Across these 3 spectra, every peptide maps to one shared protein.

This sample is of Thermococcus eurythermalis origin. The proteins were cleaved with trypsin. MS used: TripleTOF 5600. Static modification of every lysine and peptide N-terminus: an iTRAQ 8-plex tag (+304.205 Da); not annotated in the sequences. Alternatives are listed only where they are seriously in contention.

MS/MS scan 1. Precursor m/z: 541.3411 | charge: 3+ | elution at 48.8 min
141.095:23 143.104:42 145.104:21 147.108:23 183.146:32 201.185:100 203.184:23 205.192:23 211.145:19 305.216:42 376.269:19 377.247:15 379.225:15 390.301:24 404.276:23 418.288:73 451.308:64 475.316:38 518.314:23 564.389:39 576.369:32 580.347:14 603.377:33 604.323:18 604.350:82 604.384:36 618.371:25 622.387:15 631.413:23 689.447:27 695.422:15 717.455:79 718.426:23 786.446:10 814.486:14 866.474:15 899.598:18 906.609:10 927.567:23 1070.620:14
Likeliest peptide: IGELPIMLK (99%)
Marked peaks:
- a1, 390.301
- b1, 418.288
- y1, 451.308
- b2, 475.316
- y2, 564.389
- a3, 576.369
- b3, 604.350
- a4, 689.447
- y3, 695.422
- b4, 717.455
- b5, 814.486
- b6, 927.567

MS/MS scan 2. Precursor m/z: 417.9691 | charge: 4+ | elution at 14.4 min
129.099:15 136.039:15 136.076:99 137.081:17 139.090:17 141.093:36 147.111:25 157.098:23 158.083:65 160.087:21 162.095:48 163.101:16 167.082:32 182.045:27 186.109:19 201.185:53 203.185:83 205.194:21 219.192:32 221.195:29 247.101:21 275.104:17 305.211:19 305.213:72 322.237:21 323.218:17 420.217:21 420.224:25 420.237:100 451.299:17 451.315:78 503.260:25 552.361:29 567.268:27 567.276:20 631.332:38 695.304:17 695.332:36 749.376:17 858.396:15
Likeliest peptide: DM(ox)QYQMTK (99%)
Marked peaks:
- imm. Y, 136.076
- imm. Y isotope, 137.081
- tag ion, 305.211
- b1, 420.237
- y1, 451.315
- y2, 552.361
- b2, 567.276
- b3-64, 631.332
- b3, 695.332
- b4, 858.396

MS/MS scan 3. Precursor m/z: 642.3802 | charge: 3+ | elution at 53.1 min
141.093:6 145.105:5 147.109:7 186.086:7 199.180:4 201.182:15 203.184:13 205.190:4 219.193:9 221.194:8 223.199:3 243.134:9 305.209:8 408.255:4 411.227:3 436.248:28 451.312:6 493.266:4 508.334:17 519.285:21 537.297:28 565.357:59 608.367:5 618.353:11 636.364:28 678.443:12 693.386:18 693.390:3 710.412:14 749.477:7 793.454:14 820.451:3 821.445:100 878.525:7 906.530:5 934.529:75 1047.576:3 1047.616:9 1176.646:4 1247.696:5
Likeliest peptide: MTVGQLIEAIGGK (99%)
Marked peaks:
- GQ internal, 186.086
- IE internal, 243.134
- tag ion, 305.209
- a1, 408.255
- b1, 436.248
- y1, 451.312
- y2, 508.334
- b2-18, 519.285
- b2, 537.297
- y3, 565.357
- a3, 608.367
- b3-18, 618.353
- b3, 636.364
- y4, 678.443
- b4, 693.390
- y5, 749.477
- a5, 793.454
- b5, 821.445
- y6, 878.525
- a6, 906.530
- b6, 934.529
- b7, 1047.616
- b8, 1176.646
- b9, 1247.696

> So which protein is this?
DNA-directed RNA polymerase subunit beta (TEU_06565, A0A097QU87).

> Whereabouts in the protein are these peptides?
IGELPIMLK (123-131), DMQYQMTK (369-376), MTVGQLIEAIGGK (923-935).

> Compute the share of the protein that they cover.
Of 1123 residues, they cover 30 (3%).